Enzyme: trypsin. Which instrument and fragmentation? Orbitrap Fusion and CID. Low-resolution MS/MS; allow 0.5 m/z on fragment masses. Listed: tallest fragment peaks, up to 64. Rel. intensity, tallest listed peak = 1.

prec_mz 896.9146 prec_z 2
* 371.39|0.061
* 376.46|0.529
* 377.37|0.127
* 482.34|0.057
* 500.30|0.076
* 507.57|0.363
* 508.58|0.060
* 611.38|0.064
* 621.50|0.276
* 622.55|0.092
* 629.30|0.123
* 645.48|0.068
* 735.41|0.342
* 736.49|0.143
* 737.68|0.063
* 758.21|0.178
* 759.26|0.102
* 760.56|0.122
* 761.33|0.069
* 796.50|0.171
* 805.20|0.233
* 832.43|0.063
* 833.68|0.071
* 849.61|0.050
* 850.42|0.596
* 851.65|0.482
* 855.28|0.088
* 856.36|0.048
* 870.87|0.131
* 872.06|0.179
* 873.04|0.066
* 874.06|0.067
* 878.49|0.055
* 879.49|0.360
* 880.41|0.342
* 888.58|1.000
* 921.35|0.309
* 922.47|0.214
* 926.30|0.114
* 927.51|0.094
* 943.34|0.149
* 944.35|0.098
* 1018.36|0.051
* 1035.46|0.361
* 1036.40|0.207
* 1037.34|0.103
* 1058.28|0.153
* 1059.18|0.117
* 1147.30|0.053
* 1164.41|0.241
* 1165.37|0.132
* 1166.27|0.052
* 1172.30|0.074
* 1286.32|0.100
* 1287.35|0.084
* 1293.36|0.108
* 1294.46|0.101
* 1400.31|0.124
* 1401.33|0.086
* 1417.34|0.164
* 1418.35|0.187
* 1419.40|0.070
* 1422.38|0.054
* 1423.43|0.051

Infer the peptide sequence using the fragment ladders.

Precursor neutral mass is 1791.815 Da (m/z 896.9146, charge state 2+).

From a start of water plus a proton (19.018), the y ions read from the C-terminal end:
y1 376.46: +357.44 = K(+229.16)
y2 507.57: +131.11 = M
y3 621.50: +113.93 = N
y4 735.41: +113.91 = N
y5 850.42: +115.01 = D
y6 921.35: +70.93 = A
y7 1035.46: +114.11 = N
y8 1164.41: +128.95 = E
y9 1293.36: +128.95 = E
Subtracting the last y ion from MH+: 499.46 = residues left unassigned

b series, reading in from the N-terminus, initial value a proton (1.007):
b(n) 500.30: +499.29 = residues left unassigned
b(n) 629.30: +129.00 = E
b(n) 758.21: +128.91 = E
b(n) 872.06: +113.85 = N
b(n) 943.34: +71.28 = A
b(n) 1058.28: +114.94 = D
b(n) 1172.30: +114.02 = N
b(n) 1286.32: +114.02 = N
b(n) 1417.34: +131.02 = M
Subtracting water and the last b ion from MH+: 357.47 = K(+229.16)

From these steps alone: [499.29]EENADNNMK[TMT6plex].

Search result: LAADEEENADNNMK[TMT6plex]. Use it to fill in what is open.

499.29 Da is LAADE, whose residues add up to 499.228.
Its calculated mass is 1791.815 Da, and the precursor gives 1791.815.

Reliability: 99%
Matched peaks: y1 at 376.46, y2 at 507.57, y3 at 621.50, y4 at 735.41, y5 at 850.42, y6 at 921.35, y7 at 1035.46, y8 at 1164.41, y9 at 1293.36, b5 at 500.30, b6 at 629.30, b7 at 758.21, b8 at 872.06, b9 at 943.34, b10 at 1058.28, b11 at 1172.30, b12 at 1286.32, b13 at 1417.34, y5-H2O at 832.43, y7-NH3 at 1018.36, b5-H2O at 482.34, b6-H2O at 611.38, b8-NH3 at 855.28, b9-NH3 at 926.30, y1 13C at 377.37, y2 13C at 508.58, y3 13C at 622.55, y4 13C at 736.49, b7 13C at 759.26, b8-NH3 13C at 856.36, b8 13C at 873.04, y6 13C at 922.47, b9 13C at 944.35, y7 13C at 1036.40, b10 13C at 1059.18, y8 13C at 1165.37, b12 13C at 1287.35, y9 13C at 1294.46